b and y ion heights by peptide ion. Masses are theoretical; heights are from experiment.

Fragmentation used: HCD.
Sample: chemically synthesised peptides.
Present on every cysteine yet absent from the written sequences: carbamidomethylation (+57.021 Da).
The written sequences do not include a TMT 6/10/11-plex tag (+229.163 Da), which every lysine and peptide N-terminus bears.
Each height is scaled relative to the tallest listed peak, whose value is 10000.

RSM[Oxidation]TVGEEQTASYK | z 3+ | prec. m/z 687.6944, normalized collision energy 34
• 193.639,200 (b1^2+)
• 237.155,200 (b2^2+)
• 270.173,200 (y2^2+)
• 310.673,300 (b3^2+)
• 313.689,100 (y3^2+)
• 361.197,200 (b4^2+)
• 376.276,3799 (y1)
• 386.271,300 (b1)
• 410.731,600 (b5^2+)
• 439.242,200 (b6^2+)
• 503.763,1801 (b7^2+)
• 539.339,4299 (y2)
• 568.284,3000 (b8^2+)
• 620.339,200 (b3)
• 626.371,10000 (y3)
• 632.314,5200 (b9^2+)
• 682.838,4099 (b10^2+)
• 697.408,7100 (y4)
• 718.356,2200 (b11^2+)
• 721.386,300 (b4)
• 761.872,1300 (b12^2+)
• 798.456,4600 (y5)
• 843.404,200 (b13^2+)
• 926.514,1100 (y6)
• 1006.519,200 (b7)
• 1055.557,500 (y7)
• 1135.562,500 (b8)
• 1241.621,300 (y9)

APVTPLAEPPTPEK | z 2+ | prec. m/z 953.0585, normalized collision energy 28
• 301.207,7998 (b1)
• 376.276,2100 (y1)
• 398.260,400 (b2)
• 497.328,2100 (b3)
• 598.376,6201 (b4)
• 602.371,4399 (y3)
• 654.374,900 (y10^2+)
• 703.419,300 (y4)
• 704.898,300 (y11^2+)
• 800.472,800 (y5)
• 802.958,1500 (y13^2+)
• 808.513,700 (b6)
• 879.550,1300 (b7)
• 897.524,10000 (y6)
• 1008.593,4500 (b8)
• 1026.567,700 (y7)
• 1097.604,500 (y8)
• 1105.646,100 (b9)
• 1210.688,100 (y9)
• 1303.746,300 (b11)
• 1307.741,1200 (y10)
• 1604.910,200 (y13)

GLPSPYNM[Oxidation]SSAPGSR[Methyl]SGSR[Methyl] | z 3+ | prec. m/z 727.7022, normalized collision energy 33
• 189.135,3101 (y1)
• 287.192,2800 (b1)
• 333.188,500 (y3)
• 400.276,10000 (b2)
• 416.225,2000 (y8^2+)
• 420.220,800 (y4)
• 451.744,1400 (y9^2+)
• 495.260,2000 (y10^2+)
• 538.776,1300 (y11^2+)
• 584.361,7002 (b4)
• 612.294,500 (y12^2+)
• 799.373,900 (y15^2+)
• 831.443,1100 (y8)
• 844.477,1801 (b6)
• 891.415,5498 (y17^2+)
• 947.957,900 (y18^2+)
• 958.520,1500 (b7)
• 996.986,800 (b18^2+)

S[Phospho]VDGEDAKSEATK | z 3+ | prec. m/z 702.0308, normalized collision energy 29
• 376.276,1700 (y1)
• 397.169,1200 (b1)
• 477.323,700 (y2)
• 548.361,1100 (y3)
• 561.350,700 (y6^2+)
• 596.869,10000 (y7^2+)
• 611.264,1899 (b3)
• 654.382,1500 (y8^2+)
• 677.403,300 (y4)
• 718.904,400 (y9^2+)
• 747.414,7100 (y10^2+)
• 764.435,1200 (y5)
• 778.866,300 (b10^2+)
• 804.928,1200 (y11^2+)
• 814.384,1500 (b11^2+)
• 854.462,1400 (y12^2+)
• 912.355,1200 (b6)

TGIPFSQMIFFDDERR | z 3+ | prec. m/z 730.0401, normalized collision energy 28
• 166.114,5000 (y2^2+)
• 175.119,2800 (y1)
• 230.635,8701 (y3^2+)
• 288.148,10000 (y4^2+)
• 331.218,2900 (b1)
• 345.662,600 (y5^2+)
• 419.196,600 (y6^2+)
• 492.730,900 (y7^2+)
• 501.323,5200 (b3)
• 549.272,800 (y8^2+)
• 614.793,700 (y9^2+)
• 690.317,500 (y5)
• 722.338,600 (y11^2+)
• 745.445,1100 (b5)
• 832.477,500 (b6)
• 844.398,1700 (y13^2+)
• 929.450,900 (y15^2+)
• 960.535,1100 (b7)
• 984.453,600 (y7)
• 1007.501,1500 (b15^2+)
• 1091.576,800 (b8)
• 1613.823,300 (b12)

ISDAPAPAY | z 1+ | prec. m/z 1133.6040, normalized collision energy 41
• 182.081,200 (y1)
• 253.118,300 (y2)
• 343.254,1600 (b1)
• 350.171,700 (y3)
• 430.286,1100 (b2)
• 545.313,10000 (b3)
• 616.350,1500 (b4)
• 713.403,700 (b5)
• 784.440,100 (b6)

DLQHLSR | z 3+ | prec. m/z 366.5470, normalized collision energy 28
• 175.119,3000 (y1)
• 256.651,4700 (y4^2+)
• 262.151,5200 (y2)
• 345.197,7300 (b1)
• 362.203,2200 (b4^2+)
• 375.235,10000 (y3)
• 377.222,600 (y6^2+)
• 418.745,200 (b5^2+)
• 458.281,5298 (b2)
• 462.261,200 (b6^2+)
• 512.294,5498 (y4)
• 586.340,8301 (b3)
• 640.353,200 (y5)
• 723.399,400 (b4)

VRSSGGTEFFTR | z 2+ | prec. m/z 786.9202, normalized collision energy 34
• 175.119,10000 (y1)
• 276.167,1562 (y2)
• 329.239,2344 (b1)
• 423.235,938 (y3)
• 437.751,625 (b7^2+)
• 485.340,1094 (b2)
• 502.272,7031 (b8^2+)
• 570.303,3750 (y4)
• 575.806,2969 (b9^2+)
• 622.805,469 (y11^2+)
• 649.341,938 (b10^2+)
• 699.864,938 (b11^2+)
• 773.447,312 (b6)
• 874.494,312 (b7)
• 914.437,1250 (y8)
• 1001.469,1406 (y9)
• 1003.537,5469 (b8)
• 1088.501,3594 (y10)
• 1150.605,1562 (b9)
• 1297.674,625 (b10)